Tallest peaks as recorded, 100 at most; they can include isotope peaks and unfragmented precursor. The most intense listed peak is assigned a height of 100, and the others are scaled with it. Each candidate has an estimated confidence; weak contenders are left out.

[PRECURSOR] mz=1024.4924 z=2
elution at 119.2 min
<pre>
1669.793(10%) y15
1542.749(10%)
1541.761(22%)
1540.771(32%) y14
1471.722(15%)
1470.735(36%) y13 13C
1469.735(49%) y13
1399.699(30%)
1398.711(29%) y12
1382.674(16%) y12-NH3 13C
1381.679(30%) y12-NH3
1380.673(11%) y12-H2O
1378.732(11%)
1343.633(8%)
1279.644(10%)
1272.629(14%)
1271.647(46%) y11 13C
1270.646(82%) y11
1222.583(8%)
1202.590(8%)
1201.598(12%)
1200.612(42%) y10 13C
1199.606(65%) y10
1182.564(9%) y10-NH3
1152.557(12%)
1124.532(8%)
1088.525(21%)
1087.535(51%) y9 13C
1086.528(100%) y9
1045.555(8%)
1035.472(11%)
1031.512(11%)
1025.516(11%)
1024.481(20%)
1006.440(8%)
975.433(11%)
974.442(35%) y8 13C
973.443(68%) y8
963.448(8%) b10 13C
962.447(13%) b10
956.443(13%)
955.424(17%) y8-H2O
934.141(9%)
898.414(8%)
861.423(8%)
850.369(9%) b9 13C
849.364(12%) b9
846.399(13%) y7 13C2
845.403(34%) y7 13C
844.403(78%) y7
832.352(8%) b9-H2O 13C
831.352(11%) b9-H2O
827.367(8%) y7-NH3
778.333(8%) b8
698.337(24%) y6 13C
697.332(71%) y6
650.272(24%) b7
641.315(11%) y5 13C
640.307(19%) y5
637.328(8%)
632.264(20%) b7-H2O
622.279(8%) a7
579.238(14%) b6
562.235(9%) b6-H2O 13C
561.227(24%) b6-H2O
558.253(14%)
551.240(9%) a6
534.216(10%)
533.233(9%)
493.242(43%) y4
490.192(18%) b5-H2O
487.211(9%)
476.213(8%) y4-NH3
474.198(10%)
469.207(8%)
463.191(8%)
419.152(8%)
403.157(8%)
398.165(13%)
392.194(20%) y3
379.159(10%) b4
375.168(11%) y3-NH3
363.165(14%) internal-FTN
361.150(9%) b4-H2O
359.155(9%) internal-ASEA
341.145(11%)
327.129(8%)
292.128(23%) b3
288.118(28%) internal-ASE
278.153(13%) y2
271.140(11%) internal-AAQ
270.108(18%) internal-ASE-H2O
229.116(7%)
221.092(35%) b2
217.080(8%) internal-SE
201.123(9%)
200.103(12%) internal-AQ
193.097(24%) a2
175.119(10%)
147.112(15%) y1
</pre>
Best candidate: GYASEAAQAILEFGFTNMK
P(correct): 99%
Mods: none
Elemental formula: C92H138N22O29S
Error: -0.9 ppm
Backbone bonds with an ion: 17 of 18
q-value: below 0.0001
Protein match: YnaD (BATR1942_01300, A0ABM5LTX4)
Position in protein: 98-116
Protein's organism: Bacillus atrophaeus
Order not fixed by the main ion series: G1-Y2

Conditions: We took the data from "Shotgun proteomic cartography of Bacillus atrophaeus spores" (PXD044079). The sample was taken from Bacillus atrophaeus ATCC 9372. Experimental condition: strain: ATCC 9372; material: spores; extract: SDS-PAGE single band, trypsin digest. The peptides come from proteins digested with trypsin. The data come from Q Exactive HF.